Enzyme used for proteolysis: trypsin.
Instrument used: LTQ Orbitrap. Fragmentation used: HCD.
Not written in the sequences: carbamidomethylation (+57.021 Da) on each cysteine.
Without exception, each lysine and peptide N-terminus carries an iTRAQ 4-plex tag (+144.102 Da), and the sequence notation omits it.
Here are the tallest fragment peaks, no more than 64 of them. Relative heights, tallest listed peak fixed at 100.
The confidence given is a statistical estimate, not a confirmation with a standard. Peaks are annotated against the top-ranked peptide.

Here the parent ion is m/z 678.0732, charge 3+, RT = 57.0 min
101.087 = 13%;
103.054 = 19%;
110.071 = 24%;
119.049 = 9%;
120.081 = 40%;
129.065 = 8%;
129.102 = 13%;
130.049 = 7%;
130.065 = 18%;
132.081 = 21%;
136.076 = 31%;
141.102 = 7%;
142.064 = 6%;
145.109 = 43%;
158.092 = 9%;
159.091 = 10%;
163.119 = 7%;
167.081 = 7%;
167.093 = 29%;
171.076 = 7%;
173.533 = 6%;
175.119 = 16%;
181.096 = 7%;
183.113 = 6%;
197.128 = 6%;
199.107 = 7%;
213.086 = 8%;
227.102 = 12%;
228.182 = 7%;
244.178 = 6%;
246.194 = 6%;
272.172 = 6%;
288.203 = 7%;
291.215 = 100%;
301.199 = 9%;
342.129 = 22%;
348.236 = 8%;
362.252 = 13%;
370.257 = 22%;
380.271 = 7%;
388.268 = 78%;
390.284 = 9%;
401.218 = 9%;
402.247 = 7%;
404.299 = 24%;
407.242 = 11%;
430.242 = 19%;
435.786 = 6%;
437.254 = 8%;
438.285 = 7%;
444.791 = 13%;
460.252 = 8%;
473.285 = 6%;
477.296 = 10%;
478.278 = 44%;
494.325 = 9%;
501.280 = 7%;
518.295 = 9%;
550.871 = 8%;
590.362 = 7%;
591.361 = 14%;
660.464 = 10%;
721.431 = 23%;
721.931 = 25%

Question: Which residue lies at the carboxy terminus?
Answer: Lysine (K).

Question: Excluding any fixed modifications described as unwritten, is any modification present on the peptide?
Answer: Negative.

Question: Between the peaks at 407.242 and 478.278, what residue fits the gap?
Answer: The spacing of 71.036 matches alanine (A), whose residue mass is 71.037.

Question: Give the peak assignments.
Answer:
mz,ion
136.076,imm Y
145.109,cleaved tag
244.178,b1
291.215,y1
342.129,internal-PED
370.257,y2-18
380.271,y4^2+
388.268,y2
407.242,b2
435.786,y5-18^2+
444.791,y5^2+
478.278,b3
494.325,y6^2+
550.871,y7^2+
591.361,b4
660.464,y3
721.431,y10^2+
721.931,y10^2+ isotope

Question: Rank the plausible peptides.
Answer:
1. VYALPEDLVEVKPK	very high